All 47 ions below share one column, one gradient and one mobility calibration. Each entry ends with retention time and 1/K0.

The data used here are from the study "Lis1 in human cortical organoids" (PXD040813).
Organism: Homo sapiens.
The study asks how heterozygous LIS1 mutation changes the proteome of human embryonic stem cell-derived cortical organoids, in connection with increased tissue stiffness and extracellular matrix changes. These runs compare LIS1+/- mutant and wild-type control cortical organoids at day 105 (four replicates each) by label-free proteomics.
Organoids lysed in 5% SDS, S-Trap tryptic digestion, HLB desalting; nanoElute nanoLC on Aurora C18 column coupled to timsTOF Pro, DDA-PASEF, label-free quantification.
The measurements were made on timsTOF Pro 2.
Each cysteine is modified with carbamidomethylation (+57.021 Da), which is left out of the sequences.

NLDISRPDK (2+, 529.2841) RT 15.0 min; 1/K0 = 0.825
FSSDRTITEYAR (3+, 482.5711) RT 26.4 min; 1/K0 = 0.754
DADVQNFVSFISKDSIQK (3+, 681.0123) RT 68.1 min; 1/K0 = 0.891
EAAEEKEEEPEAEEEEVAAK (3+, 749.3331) RT 24.1 min; 1/K0 = 0.863
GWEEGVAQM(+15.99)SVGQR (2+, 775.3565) RT 33.0 min; 1/K0 = 0.952
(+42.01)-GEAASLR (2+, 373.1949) RT 4.7 min; 1/K0 = 0.711
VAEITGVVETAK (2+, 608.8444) RT 35.6 min; 1/K0 = 0.892
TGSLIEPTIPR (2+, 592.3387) RT 45.0 min; 1/K0 = 0.858
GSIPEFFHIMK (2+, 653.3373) RT 59.8 min; 1/K0 = 0.943
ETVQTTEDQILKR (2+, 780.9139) RT 30.2 min; 1/K0 = 1.015
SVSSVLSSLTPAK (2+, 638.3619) RT 54.0 min; 1/K0 = 0.913
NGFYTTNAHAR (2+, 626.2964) RT 10.0 min; 1/K0 = 0.874
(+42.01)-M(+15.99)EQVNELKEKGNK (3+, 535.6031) RT 18.1 min; 1/K0 = 0.784
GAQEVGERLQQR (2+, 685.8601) RT 12.5 min; 1/K0 = 0.941
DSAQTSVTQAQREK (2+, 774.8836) RT 8.1 min; 1/K0 = 1.030
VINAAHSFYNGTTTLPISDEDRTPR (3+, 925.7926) RT 48.7 min; 1/K0 = 1.050
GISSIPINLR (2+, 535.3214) RT 50.6 min; 1/K0 = 0.824
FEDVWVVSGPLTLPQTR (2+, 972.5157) RT 78.1 min; 1/K0 = 1.107
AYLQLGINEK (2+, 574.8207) RT 43.8 min; 1/K0 = 0.880
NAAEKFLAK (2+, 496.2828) RT 15.6 min; 1/K0 = 0.821
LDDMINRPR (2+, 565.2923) RT 18.7 min; 1/K0 = 0.863
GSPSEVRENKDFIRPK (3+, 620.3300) RT 15.9 min; 1/K0 = 0.852
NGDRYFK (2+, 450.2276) RT 5.3 min; 1/K0 = 0.766
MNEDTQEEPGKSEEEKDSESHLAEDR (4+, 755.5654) RT 17.8 min; 1/K0 = 0.920
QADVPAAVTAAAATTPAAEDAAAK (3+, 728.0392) RT 49.8 min; 1/K0 = 1.051
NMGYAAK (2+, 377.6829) RT 5.7 min; 1/K0 = 0.697
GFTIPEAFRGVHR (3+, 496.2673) RT 45.9 min; 1/K0 = 0.753
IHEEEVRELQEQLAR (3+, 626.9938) RT 44.5 min; 1/K0 = 0.855
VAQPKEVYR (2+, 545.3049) RT 9.2 min; 1/K0 = 0.890
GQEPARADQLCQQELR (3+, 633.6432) RT 24.7 min; 1/K0 = 0.821
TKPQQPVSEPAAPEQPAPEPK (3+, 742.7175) RT 25.0 min; 1/K0 = 0.946
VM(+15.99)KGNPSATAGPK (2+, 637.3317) RT 4.0 min; 1/K0 = 0.894
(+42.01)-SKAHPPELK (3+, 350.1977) RT 10.0 min; 1/K0 = 0.676
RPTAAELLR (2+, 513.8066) RT 20.4 min; 1/K0 = 0.830
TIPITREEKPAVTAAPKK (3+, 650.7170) RT 18.7 min; 1/K0 = 0.891
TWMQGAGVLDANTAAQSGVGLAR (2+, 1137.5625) RT 61.4 min; 1/K0 = 1.186
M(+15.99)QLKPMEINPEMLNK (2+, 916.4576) RT 48.3 min; 1/K0 = 1.088
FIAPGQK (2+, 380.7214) RT 12.8 min; 1/K0 = 0.700
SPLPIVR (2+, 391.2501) RT 31.9 min; 1/K0 = 0.726
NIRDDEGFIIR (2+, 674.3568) RT 40.2 min; 1/K0 = 0.933
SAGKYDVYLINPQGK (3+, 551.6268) RT 40.7 min; 1/K0 = 0.815
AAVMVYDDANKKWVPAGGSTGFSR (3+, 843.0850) RT 46.2 min; 1/K0 = 0.983
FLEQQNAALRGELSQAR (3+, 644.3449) RT 44.0 min; 1/K0 = 0.898
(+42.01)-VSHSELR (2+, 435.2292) RT 12.9 min; 1/K0 = 0.770
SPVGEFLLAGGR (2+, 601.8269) RT 55.6 min; 1/K0 = 0.880
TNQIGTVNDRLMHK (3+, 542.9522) RT 20.8 min; 1/K0 = 0.755
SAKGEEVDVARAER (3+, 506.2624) RT 9.3 min; 1/K0 = 0.805